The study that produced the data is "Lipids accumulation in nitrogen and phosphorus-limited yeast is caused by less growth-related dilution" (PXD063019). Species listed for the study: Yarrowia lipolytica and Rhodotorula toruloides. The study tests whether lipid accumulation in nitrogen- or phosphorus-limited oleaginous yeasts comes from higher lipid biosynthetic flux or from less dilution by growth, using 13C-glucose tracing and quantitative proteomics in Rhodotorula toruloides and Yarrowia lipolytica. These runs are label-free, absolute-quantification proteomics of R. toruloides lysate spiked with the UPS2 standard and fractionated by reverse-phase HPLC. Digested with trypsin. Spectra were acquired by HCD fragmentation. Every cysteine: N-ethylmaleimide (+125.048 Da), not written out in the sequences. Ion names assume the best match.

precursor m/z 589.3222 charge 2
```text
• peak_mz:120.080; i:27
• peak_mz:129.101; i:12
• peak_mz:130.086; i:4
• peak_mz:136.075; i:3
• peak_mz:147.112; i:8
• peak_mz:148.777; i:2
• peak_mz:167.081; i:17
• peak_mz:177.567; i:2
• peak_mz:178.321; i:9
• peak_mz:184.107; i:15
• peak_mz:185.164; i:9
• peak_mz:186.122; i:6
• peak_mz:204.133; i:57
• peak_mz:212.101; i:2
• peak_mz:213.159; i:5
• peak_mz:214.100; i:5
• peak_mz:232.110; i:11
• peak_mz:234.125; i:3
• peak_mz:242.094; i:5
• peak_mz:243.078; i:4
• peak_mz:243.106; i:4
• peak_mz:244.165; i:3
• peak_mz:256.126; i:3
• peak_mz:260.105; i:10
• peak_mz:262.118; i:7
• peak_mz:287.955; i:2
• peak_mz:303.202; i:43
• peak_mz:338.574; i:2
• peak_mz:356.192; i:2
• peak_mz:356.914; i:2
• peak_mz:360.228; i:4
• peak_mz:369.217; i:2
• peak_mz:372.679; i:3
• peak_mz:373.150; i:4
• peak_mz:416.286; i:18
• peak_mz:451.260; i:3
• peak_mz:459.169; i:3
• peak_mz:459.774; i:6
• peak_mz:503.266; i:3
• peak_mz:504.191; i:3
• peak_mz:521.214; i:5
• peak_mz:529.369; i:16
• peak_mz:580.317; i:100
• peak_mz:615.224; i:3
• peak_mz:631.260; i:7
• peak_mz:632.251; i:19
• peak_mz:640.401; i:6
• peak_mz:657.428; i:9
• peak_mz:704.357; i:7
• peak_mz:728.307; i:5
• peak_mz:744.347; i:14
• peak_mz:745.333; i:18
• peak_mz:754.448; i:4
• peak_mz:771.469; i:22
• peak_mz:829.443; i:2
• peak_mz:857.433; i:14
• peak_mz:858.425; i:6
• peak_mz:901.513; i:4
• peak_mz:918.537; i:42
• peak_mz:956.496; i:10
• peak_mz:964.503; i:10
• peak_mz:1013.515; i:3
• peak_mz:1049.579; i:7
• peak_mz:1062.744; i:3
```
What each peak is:
- 120.080: F immonium
- 129.101: y1-H2O
- 130.086: y1-NH3
- 147.112: y1
- 185.164: IV-CO internal
- 186.122: y2-H2O
- 204.133: y2
- 213.159: IV internal
- 232.110: a2
- 234.125: FN-CO internal
- 242.094: b2-H2O
- 243.078: b2-NH3
- 243.106: NQ internal
- 260.105: b2
- 262.118: FN internal
- 303.202: y3
- 356.192: NQL internal
- 416.286: y4
- 451.260: y8-NH3^2+
- 459.774: y8^2+
- 504.191: b4-NH3
- 521.214: b4
- 529.369: y5
- 580.317: p-H2O^2+
- 631.260: b5-H2O
- 632.251: b5-NH3
- 640.401: y6-NH3
- 657.428: y6
- 744.347: b6-H2O
- 745.333: b6-NH3
- 754.448: y7-NH3
- 771.469: y7
- 857.433: b7-H2O
- 901.513: y8-NH3
- 918.537: y8
- 956.496: b8-H2O
- 1013.515: b9-H2O
- 1049.579: y9
Best hit: QMFNQLIVGK
Confidence: 99%
Elemental formula: C53H88N14O14S
Calculated mass: 1176.6325 Da
Error: -2.3 ppm
Share of listed intensity explained: 82%
Bond coverage: 9 of 9
Neutral mass: 1176.630 Da
Residues whose order the peaks leave open: none